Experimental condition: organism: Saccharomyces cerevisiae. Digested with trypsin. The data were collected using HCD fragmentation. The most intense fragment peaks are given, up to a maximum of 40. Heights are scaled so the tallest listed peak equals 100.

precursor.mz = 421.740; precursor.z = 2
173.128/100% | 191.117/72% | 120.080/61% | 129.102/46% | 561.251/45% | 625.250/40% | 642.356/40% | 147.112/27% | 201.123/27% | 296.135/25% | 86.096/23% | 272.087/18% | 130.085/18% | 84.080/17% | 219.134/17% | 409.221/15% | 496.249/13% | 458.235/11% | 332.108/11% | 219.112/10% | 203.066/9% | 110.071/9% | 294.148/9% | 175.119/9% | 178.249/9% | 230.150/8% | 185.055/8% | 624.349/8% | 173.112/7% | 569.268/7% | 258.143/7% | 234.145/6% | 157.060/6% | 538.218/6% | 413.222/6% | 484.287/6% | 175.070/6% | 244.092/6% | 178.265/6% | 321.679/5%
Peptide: SLGTHISK [low]; SIGTHLSK [low]
The I/L forms fit the peaks equally well.
Interpreted peaks, taking the likeliest candidate:
173.128 a2
129.102 y1-H2O
642.356 y6
147.112 y1
201.123 b2
296.135 internal GTH
86.096 Imm-L/I
130.085 y1-NH3
84.080 Imm-K-NH3
409.221 internal LGTH
496.249 b5
110.071 Imm-H
230.150 a3
624.349 y6-H2O
258.143 b3
234.145 y2
413.222 precursor-NH3^2
484.287 y4
321.679 y6^2